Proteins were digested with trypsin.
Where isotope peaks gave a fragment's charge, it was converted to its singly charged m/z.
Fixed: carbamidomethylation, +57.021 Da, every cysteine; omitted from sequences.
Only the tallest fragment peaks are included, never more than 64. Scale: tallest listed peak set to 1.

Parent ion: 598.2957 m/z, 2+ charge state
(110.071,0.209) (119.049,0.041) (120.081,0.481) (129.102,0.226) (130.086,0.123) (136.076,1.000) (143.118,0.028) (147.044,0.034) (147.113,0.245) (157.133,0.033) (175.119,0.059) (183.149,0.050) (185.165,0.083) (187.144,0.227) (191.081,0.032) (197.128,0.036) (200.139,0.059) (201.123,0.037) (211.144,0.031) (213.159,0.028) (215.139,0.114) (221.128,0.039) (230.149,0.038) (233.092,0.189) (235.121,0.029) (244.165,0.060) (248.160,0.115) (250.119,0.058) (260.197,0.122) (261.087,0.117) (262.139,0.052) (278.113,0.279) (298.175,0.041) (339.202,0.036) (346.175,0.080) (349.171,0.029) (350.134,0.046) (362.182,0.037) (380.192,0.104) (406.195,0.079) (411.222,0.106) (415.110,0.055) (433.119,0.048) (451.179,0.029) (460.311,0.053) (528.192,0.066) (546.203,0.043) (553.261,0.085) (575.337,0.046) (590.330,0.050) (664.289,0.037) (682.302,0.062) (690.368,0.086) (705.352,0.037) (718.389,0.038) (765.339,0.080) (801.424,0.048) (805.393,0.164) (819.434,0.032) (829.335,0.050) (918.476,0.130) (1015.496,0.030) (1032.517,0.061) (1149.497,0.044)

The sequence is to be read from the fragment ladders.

Precursor (2+) at m/z 598.2957: neutral mass 1194.577 Da.

The y-ion series, read from the C-terminus, with a start of 19.018 (water plus a proton):
y1 147.113: +128.095 = K
y2 260.197: +113.084 = L/I
y4 460.311: +200.114 = possibly L/I + S, or T + V
y5 575.337: +115.026 = D
y6 690.368: +115.031 = D
y7 805.393: +115.025 = D
y8 918.476: +113.083 = L/I
y9 1032.517: +114.041 = N
Beyond the last y ion, up to the whole peptide (MH+): 163.07 = Y

Together the steps give YNLDDD[200.114 Da]LK, with each open stretch written as its mass. L stands for leucine or isoleucine, which have the same mass.

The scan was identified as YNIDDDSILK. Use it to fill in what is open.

200.114 = SI (calculated 200.116)
The whole peptide comes to 1194.577 Da, against 1194.577 measured.

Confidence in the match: very strong, 99%
What each peak is:
129.10 → y1-H2O
130.09 → y1-NH3
136.08 → imm. Y
147.11 → y1
201.12 → int. SI
250.12 → a2
260.20 → y2
261.09 → b2-NH3
278.11 → b2
433.12 → int. DDDS
460.31 → y4
575.34 → y5
690.37 → y6
805.39 → y7
918.48 → y8
1015.50 → y9-NH3
1032.52 → y9